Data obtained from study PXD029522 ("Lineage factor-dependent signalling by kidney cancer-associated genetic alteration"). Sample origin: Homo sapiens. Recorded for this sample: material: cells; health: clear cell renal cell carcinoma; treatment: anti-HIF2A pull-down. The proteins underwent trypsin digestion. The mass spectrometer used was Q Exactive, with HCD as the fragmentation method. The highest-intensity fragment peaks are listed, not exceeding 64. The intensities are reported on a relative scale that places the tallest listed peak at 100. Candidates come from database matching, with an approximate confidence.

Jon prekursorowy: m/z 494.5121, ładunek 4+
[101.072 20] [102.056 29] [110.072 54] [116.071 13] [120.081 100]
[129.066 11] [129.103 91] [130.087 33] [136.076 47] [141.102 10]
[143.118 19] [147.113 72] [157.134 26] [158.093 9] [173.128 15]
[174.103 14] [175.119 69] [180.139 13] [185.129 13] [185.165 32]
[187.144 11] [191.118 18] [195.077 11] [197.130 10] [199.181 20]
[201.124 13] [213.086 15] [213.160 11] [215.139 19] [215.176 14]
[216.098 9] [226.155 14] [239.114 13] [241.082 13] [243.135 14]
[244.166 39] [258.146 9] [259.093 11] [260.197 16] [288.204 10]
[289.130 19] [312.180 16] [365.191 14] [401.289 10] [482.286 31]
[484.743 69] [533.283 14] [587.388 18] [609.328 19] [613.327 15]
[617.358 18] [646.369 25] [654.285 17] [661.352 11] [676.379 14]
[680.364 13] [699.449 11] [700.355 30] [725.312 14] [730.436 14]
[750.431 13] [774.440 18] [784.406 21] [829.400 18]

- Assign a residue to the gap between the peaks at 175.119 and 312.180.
  Gap of 137.061 observed, consistent with residue mass 137.059 for histidine (H).

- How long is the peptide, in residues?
  A total of 18 residues.

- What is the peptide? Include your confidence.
  LNHPALLASTQESMGLHR [99%]

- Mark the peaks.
  immonium Q = 101.072 | immonium E = 102.056 | immonium H = 110.072 | y1-17 = 158.093 | y1 = 175.119 | y2 = 312.180 | b3 = 365.191 | y4 = 482.286 | b5 = 533.283 | y5 = 613.327 | b6 = 646.369 | y6 = 700.355 | y7 = 829.400

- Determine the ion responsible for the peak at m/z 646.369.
  The signal at m/z 646.369 corresponds to b6, namely the first 6 residues (LNHPAL), charge 1+.